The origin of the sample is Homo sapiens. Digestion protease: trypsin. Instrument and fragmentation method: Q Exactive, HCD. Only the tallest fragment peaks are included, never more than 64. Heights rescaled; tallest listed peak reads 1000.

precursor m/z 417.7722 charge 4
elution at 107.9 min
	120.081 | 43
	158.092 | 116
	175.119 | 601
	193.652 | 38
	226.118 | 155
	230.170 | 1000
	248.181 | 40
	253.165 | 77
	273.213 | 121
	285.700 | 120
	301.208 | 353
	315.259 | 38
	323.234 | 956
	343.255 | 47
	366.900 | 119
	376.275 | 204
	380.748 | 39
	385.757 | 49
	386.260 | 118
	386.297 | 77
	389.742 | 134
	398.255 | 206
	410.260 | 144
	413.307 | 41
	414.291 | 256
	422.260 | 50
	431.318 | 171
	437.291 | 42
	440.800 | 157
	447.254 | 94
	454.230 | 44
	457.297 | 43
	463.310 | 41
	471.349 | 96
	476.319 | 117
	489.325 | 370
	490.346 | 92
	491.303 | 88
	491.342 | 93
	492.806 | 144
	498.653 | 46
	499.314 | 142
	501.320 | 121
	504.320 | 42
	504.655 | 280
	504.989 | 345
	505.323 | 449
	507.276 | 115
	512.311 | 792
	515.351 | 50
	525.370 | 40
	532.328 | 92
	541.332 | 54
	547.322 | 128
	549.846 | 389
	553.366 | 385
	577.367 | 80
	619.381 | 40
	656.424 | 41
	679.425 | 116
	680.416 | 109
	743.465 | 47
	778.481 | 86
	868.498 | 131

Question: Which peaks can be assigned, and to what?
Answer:
m/z 158.09: y1-NH3
m/z 175.12: y1
m/z 226.12: internal PQ
m/z 230.17: tag ion
m/z 273.21: a1
m/z 285.70: b3^2
m/z 301.21: b1
m/z 323.23: y3^2
m/z 366.90: y7^3
m/z 380.75: y4^2
m/z 386.30: a2
m/z 389.74: b5-NH3^2
m/z 398.26: b5^2
m/z 414.29: b2
m/z 437.29: y5^2
m/z 454.23: internal PQID
m/z 471.35: internal LK[TMT6plex]
m/z 492.81: y6-NH3^2
m/z 498.65: b9^3
m/z 501.32: y6^2
m/z 512.31: b7^2
m/z 515.35: y2-NH3
m/z 541.33: y7-NH3^2
m/z 549.85: y7^2
m/z 553.37: b3-NH3
m/z 619.38: y8-NH3^2
m/z 743.47: y4-NH3
m/z 778.48: b5-NH3

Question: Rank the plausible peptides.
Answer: [TMT6plex]-AIRPQIDLK[TMT6plex]R (99%)

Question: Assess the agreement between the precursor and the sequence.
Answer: A theoretical m/z of 417.7726 puts the error at -0.9 ppm.

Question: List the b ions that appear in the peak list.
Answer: b1, b2, b3, b5, b7 and b9.